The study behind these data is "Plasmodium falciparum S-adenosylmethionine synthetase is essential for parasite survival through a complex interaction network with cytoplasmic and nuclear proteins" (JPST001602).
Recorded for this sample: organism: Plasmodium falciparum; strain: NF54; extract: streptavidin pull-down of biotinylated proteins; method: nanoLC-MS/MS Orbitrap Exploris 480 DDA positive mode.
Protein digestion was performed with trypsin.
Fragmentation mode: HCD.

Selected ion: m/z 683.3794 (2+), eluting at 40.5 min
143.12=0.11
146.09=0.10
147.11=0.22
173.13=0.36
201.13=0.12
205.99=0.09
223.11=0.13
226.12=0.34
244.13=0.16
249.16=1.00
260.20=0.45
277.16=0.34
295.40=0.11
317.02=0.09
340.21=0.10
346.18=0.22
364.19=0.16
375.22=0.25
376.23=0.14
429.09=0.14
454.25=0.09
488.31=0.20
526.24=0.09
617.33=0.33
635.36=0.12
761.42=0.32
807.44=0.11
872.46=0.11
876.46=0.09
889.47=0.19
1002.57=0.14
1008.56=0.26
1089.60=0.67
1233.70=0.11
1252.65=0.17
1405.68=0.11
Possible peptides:
1. LYSLQC(+57.02)ILDIK [0.99]
Modifications: carbamidomethylation on C6
Elemental formula: C62H104N14O18S
Error: +5.0 ppm
Intensity explained: 64%
Bond coverage: 9 of 10
Neutral mass: 1364.744 Da
Annotation:
143.12=0.11 (none)
146.09=0.10 (none)
147.11=0.22 (y1+)
173.13=0.36 (SL-CO internal)
201.13=0.12 (SL internal)
205.99=0.09 (none)
223.11=0.13 (none)
226.12=0.34 (none)
244.13=0.16 (none)
249.16=1.00 (a2+)
260.20=0.45 (y2+)
277.16=0.34 (b2+)
295.40=0.11 (none)
317.02=0.09 (none)
340.21=0.10 (none)
346.18=0.22 (b3-H2O+)
364.19=0.16 (b3+)
375.22=0.25 (y3+)
376.23=0.14 (none)
429.09=0.14 (none)
454.25=0.09 (none)
488.31=0.20 (y4+)
526.24=0.09 (none)
617.33=0.33 (none)
635.36=0.12 (none)
761.42=0.32 (y6+)
807.44=0.11 (none)
872.46=0.11 (y7-NH3+)
876.46=0.09 (none)
889.47=0.19 (y7+)
1002.57=0.14 (y8+)
1008.56=0.26 (none)
1089.60=0.67 (y9+)
1233.70=0.11 (none)
1252.65=0.17 (y10+)
1405.68=0.11 (none)